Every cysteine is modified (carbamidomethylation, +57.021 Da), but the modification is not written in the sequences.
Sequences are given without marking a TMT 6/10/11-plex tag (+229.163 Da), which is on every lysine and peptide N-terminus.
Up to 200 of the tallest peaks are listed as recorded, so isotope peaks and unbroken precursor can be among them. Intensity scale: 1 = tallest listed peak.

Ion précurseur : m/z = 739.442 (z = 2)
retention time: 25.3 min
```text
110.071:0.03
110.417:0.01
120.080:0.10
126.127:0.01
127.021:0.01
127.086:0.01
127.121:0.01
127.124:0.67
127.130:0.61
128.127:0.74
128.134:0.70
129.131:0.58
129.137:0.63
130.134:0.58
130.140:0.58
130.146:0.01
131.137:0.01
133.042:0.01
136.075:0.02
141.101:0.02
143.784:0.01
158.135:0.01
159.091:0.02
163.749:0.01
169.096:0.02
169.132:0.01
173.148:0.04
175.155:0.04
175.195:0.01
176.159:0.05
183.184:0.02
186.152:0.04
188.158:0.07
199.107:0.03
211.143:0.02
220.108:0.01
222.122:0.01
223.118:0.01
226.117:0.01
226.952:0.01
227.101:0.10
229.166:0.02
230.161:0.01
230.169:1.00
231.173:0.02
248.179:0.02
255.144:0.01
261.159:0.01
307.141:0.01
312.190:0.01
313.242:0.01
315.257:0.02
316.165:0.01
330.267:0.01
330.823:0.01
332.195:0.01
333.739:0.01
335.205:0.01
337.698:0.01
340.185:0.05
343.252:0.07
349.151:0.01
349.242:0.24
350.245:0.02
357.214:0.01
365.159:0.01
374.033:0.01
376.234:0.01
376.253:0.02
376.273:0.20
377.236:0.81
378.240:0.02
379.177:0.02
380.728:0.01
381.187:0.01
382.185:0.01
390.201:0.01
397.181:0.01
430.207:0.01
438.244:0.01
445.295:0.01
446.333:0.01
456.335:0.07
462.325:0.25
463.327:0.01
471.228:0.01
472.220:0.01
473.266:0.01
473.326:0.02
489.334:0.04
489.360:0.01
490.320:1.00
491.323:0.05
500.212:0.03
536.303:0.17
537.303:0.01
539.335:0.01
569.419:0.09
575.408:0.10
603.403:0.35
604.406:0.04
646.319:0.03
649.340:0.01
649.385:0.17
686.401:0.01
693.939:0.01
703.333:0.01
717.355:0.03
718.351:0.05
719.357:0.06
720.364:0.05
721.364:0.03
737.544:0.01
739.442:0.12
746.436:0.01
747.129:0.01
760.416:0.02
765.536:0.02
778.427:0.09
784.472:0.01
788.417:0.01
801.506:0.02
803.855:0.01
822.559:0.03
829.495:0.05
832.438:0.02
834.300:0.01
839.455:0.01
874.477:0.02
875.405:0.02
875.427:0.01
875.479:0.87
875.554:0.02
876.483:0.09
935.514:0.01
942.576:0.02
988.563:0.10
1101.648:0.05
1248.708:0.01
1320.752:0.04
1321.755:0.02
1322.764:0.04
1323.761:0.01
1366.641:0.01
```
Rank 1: FLIPELCK (very high)
Modified residues: only the fixed ones; Formula: C64[13C]8H118N12[15N]2O16S; Matched intensity: 86%; Backbone bonds with an ion: 7 of 7; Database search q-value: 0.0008; Observed mass: 1476.869 Da; Residues the ladder does not order: none
Labelled peaks: y(1)+ +K = 376.27; y(2)+ +C = 536.30; y(3)+ +L = 649.39; y(4)+ +E = 778.43; y(5)+ +P = 875.48; y(5)++ = 438.24; y(6)+ +I = 988.56; y(7)+ +L = 1101.65; b(1)+ +F = 377.24; b(2)+ +L = 490.32; b(3)+ +I = 603.40; b(5)+ +PE = 829.50; b(6)+ +L = 942.58; y(4)-H2O+ = 760.42; a(1)+ = 349.24; a(2)+ = 462.33; a(3)+ = 575.41; a(5)+ = 801.51; p++ = 739.44; PE-CO internal = 199.11; IP internal = 211.14; PE internal = 227.10; IPE internal = 340.19; PELC internal = 500.21; immonium F = 120.08; immonium C(cam) = 133.04; tag ion = 230.17; reporter = 126.13; reporter = 127.12; reporter = 127.12; reporter = 127.13; reporter = 128.13; reporter = 128.13; reporter = 129.13; reporter = 129.14; reporter = 130.13; reporter = 130.14; reporter = 130.15; reporter = 131.14; tag ion 13C = 231.17; a(1)+ 13C = 350.25; b(1)+ 13C = 378.24; a(2)+ 13C = 463.33; b(2)+ 13C = 491.32; y(2)+ 13C = 537.30; b(3)+ 13C = 604.41; y(5)+ 13C = 876.48

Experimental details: They suggest casein labelled with tandem mass tags (TMT) and measured in four runs, possibly as a method or standard test. The protease here was trypsin. Dissociation method: HCD.